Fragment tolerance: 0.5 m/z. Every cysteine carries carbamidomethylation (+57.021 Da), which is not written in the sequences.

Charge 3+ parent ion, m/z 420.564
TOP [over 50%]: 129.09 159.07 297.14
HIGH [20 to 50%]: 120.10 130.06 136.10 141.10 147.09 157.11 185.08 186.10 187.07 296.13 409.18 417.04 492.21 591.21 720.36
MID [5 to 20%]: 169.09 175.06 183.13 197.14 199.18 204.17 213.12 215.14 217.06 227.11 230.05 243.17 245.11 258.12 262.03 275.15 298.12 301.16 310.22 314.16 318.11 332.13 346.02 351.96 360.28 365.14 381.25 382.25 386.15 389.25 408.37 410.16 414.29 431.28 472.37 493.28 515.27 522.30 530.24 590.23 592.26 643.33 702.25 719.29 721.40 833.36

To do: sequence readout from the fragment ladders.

Neutral mass 1258.670 Da (precursor m/z 420.564, 3+).

y ions: C-terminus first, starting mass water plus a proton (19.018):
y1 147.09: +128.07 = K/Q
y2 275.15: +128.06 = K/Q
y3 332.13: +56.98 = G
y4 492.21: +160.08 = C(+57.02)
y5 591.21: +99.00 = V
y6 720.36: +129.15 = E
y7 833.36: +113.00 = L/I
Mass difference, last y ion to MH+: 426.32 = a gap that this step does not resolve

Starting from a proton (1.007), the b series reads from the N-terminus:
b2 186.10: +185.09 = a gap (could be A + N, or G + K/Q, in either order)
b3 314.16: +128.06 = K/Q

From b 314.16, y 833.36 and the neutral mass: 113.16 = L/I

That gives <gap 185.09>(K/Q)LLEVCG(K/Q)(K/Q); these steps do not settle the rest. Leu and Ile weigh the same, so both are written L.

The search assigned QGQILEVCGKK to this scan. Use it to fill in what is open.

185.09 = QG (calculated 185.080)
Calculated mass 1258.670 Da; observed 1258.670 Da.

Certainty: confident
Peak annotations:
y1-H2O	129.09
y1	147.09
b2-NH3	169.09
b2	186.10
y2-NH3	258.12
y2	275.15
y5 2+ or b3-H2O	296.13
b3-NH3	297.14
b3	314.16
y3	332.13
b4-H2O	409.18
y4	492.21
b5-H2O	522.30
y5	591.21
y5 isotope	592.26
y6	720.36
y6 isotope	721.40
y7	833.36